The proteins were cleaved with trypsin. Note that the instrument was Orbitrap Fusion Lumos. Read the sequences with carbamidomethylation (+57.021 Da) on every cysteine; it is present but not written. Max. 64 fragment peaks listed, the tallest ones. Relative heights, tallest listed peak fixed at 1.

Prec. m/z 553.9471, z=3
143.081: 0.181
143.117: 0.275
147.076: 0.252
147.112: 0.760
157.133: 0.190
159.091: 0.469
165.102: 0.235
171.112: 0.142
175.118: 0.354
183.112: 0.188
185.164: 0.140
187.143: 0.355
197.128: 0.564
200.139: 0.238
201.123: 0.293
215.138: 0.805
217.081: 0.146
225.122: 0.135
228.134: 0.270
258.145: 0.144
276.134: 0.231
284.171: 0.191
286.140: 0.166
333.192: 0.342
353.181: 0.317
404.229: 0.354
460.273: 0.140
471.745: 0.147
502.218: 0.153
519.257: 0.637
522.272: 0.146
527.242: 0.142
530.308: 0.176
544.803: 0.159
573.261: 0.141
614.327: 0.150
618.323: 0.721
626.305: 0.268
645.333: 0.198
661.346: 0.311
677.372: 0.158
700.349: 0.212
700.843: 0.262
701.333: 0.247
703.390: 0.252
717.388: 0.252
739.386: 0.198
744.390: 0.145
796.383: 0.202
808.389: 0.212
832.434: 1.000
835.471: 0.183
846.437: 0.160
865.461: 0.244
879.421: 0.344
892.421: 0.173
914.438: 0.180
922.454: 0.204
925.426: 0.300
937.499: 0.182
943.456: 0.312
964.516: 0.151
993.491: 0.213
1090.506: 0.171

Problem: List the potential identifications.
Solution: EIQAKEDEVVDAWK
How sure: near certain

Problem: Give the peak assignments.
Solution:
ion	m/z
y1	147.11
y2	333.19
y3	404.23
y4	519.26
y5	618.32
y6	717.39
y7	846.44
y9	1090.51
y8-H2O	943.46
y12-H2O++	700.35
y12-NH3++	700.84
b2-H2O	225.12
b3-H2O	353.18
b7-H2O	796.38
b8-H2O	925.43
a2	215.14
internal-VDA	286.14
internal-KEDE	502.22
imm(W)	159.09

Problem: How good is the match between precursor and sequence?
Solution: Against the calculated m/z of 553.9457, the error is +2.6 ppm.